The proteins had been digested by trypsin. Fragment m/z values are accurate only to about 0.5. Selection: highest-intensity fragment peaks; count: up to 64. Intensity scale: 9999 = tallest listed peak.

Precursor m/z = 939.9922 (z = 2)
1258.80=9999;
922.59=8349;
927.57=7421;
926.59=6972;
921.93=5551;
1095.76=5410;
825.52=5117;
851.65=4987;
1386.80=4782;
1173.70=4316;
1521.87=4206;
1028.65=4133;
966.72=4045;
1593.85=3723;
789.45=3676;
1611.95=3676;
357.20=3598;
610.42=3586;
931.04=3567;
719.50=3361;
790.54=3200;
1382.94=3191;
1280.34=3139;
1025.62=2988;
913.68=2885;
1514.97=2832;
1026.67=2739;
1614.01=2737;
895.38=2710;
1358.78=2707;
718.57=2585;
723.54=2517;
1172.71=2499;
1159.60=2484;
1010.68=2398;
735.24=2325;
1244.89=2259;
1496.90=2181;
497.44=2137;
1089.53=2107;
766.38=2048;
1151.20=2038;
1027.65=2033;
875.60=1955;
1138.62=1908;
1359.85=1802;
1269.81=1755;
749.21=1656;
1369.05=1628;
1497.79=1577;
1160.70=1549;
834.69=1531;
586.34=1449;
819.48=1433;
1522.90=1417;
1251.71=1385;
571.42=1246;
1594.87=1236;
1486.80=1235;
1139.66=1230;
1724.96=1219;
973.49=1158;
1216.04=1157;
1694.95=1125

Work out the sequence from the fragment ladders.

The precursor at m/z 939.9922 with charge 2+ has a neutral mass of 1877.970 Da.

y series, C-terminal end first, starting from the mass of water plus a proton (19.018):
y ion 497.44: +478.42 = unidentified residues
y ion 610.42: +112.98 = L/I
y ion 723.54: +113.12 = L/I
y ion 851.65: +128.11 = K/Q
y ion 966.72: +115.07 = D
y ion 1095.76: +129.04 = E
y ion 1258.80: +163.04 = Y
y ion 1386.80: +128.00 = K/Q
y ion 1514.97: +128.17 = K/Q
y ion 1614.01: +99.04 = V
Subtract the last y ion from the whole peptide (MH+): 264.97 = possibly H + K/Q

b-ion series, N-terminus onward, starting at 1.007 (a proton):
b ion 913.68: +912.67 = unidentified residues
b ion 1028.65: +114.97 = D
b ion 1269.81: +241.16 = possibly K/Q + L/I
b ion 1382.94: +113.13 = L/I
b ion 1496.90: +113.96 = N
b ion 1611.95: +115.05 = D
b ion 1724.96: +113.01 = L/I
(MH+ - H2O) less the final b ion: 136.01 = unidentified residues

Together the steps give [264.97 Da]V(K/Q)(K/Q)YED(K/Q)LLNDL[136.01 Da], with each open stretch written as its mass. Any L could be I.

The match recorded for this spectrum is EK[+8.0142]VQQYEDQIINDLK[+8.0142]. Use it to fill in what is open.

264.97: EK[+8.0142], 265.152 by calculation
136.01: K[+8.0142], 136.109 by calculation
The whole peptide comes to 1877.971 Da, against 1877.970 measured.

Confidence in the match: 99%
Marked peaks:
- 497.44: y(4)+
- 610.42: y(5)+
- 723.54: y(6)+
- 749.21: b(12)++ or y(12)-H2O++
- 834.69: y(7)-NH3+
- 851.65: y(7)+
- 875.60: y(14)++
- 913.68: b(7)+
- 931.04: parent-H2O++
- 966.72: y(8)+
- 1010.68: b(8)-H2O+
- 1028.65: b(8)+
- 1095.76: y(9)+
- 1138.62: b(9)-H2O+
- 1251.71: b(10)-H2O+
- 1258.80: y(10)+
- 1269.81: b(10)+
- 1382.94: b(11)+
- 1386.80: y(11)+
- 1496.90: b(12)+
- 1497.79: b(12)+ M+1
- 1514.97: y(12)+
- 1611.95: b(13)+
- 1614.01: y(13)+
- 1724.96: b(14)+